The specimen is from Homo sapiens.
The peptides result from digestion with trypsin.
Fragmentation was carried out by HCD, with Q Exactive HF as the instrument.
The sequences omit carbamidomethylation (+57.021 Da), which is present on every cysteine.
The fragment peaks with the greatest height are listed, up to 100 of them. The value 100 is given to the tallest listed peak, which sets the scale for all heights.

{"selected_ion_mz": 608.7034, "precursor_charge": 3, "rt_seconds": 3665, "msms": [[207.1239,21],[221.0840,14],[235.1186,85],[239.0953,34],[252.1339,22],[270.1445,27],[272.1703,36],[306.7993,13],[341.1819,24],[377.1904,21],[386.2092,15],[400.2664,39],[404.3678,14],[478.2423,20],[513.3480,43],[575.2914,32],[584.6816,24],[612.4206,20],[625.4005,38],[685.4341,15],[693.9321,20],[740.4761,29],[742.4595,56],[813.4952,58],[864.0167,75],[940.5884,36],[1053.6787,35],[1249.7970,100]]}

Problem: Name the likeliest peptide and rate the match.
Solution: PTAAPHPVLK[Lactyl]QVIKPR
Estimated confidence: probable
Next best: none

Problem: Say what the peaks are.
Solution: {"272.1703": "y2", "400.2664": "y3", "513.3480": "y4", "612.4206": "y5", "740.4761": "y6", "940.5884": "y7", "1053.6787": "y8", "1249.7970": "y10", "625.4005": "y10 2+", "693.9321": "y11 2+", "742.4595": "y12 2+", "813.4952": "y14 2+", "864.0167": "y15 2+", "270.1445": "b3", "341.1819": "b4", "575.2914": "b6", "386.2092": "b8 2+", "252.1339": "b3-H2O", "207.1239": "PH-CO internal", "235.1186": "PH internal", "377.1904": "AAPH internal"}

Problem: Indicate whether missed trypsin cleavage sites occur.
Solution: None present.

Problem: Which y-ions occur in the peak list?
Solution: y2, y3, y4, y5, y6, y7, y8, y10, y11, y12, y14 and y15.